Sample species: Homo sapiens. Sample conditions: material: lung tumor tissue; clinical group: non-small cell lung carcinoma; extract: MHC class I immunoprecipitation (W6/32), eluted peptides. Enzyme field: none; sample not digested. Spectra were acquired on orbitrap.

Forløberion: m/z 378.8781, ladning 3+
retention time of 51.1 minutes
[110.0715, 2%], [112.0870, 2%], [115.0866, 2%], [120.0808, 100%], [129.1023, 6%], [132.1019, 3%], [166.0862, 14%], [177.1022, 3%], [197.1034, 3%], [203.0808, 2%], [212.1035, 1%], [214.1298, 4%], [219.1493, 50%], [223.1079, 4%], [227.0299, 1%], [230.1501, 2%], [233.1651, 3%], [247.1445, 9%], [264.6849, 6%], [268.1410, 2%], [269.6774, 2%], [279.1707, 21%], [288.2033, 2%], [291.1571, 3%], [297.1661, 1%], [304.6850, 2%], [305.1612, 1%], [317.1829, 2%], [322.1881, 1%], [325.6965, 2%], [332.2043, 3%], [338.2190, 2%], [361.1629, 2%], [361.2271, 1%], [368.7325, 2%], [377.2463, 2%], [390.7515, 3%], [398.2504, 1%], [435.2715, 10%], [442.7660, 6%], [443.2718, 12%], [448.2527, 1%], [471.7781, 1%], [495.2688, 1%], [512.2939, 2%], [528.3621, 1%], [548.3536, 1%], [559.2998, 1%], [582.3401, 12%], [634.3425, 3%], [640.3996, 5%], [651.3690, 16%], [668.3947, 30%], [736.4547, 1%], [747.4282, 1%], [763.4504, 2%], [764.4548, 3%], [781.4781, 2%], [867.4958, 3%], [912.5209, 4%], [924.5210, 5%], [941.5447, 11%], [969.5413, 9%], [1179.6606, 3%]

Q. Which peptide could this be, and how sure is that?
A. {"QRINRIMGF": "99%"}

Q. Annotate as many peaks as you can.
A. 112.0870: imm R-NH3; 120.0808: imm F; 166.0862: y(1); 223.1079: y(2); 268.1410: b(2)-NH3; 325.6965: b(5)-H2O^2+; 398.2504: b(3); 448.2527: b(7)-NH3^2+; 495.2688: b(4)-NH3; 512.2939: b(4); 640.3996: a(5); 651.3690: b(5)-NH3; 668.3947: b(5); 764.4548: b(6)-NH3; 781.4781: b(6); 912.5209: b(7); 941.5447: a(8); 969.5413: b(8)